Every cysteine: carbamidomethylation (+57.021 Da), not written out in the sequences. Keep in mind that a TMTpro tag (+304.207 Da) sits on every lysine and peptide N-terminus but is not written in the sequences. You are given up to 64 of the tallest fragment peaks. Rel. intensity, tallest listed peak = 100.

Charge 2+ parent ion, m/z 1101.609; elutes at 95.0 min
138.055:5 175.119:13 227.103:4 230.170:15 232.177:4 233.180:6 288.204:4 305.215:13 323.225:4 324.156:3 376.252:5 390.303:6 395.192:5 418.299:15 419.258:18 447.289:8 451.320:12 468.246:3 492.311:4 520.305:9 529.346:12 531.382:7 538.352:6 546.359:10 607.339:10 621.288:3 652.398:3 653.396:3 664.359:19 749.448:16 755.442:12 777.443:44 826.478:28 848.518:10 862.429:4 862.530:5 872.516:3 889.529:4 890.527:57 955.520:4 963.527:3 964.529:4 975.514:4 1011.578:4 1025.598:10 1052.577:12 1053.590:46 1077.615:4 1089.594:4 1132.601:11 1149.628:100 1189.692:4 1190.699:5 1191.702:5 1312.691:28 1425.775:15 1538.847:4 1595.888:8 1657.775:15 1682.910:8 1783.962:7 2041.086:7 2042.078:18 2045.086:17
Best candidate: NTSGLLYPPEAPELQIR - 99%
Formula: C93[13C]7H161N23[15N]2O30
Matched intensity: 71%
Organism: Homo sapiens
Precursor neutral mass: 2201.203 Da
Order not shown by the fragments: P12-E13, L14-Q15
Peak annotations: 175.12 is y1 +R, 288.20 is y2 +I, 529.35 is y4 +LQ, 755.44 is y6 +PE, 826.48 is y7 +A, 955.52 is y8 +E, 1052.58 is y9 +P, 1149.63 is y10 +P, 1312.69 is y11 +Y, 1425.78 is y12 +L, 1538.85 is y13 +L, 1595.89 is y14 +G, 1682.91 is y15 +S, 1783.96 is y16 +T, 419.26 is b1 +N, 520.31 is b2 +T, 607.34 is b3 +S, 664.36 is b4 +G, 777.44 is b5 +L, 890.53 is b6 +L, 1053.59 is b7 +Y, 1132.60 is y10-NH3, 872.52 is b6-H2O, 492.31 is a2, 749.45 is a5, 862.53 is a6, 1025.60 is a7, 227.10 is internal-PE, 324.16 is internal-PPE, 395.19 is internal-PPEA, 468.25 is internal-PELQ, 621.29 is internal-PPEAPE, 305.22 is whole tag

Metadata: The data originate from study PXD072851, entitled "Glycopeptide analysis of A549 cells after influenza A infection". Experimental condition: organism: Homo sapiens; influenza A virus; strain: A549; material: cells; fraction: F13. The proteins underwent trypsin digestion. Which fragmentation method? HCD.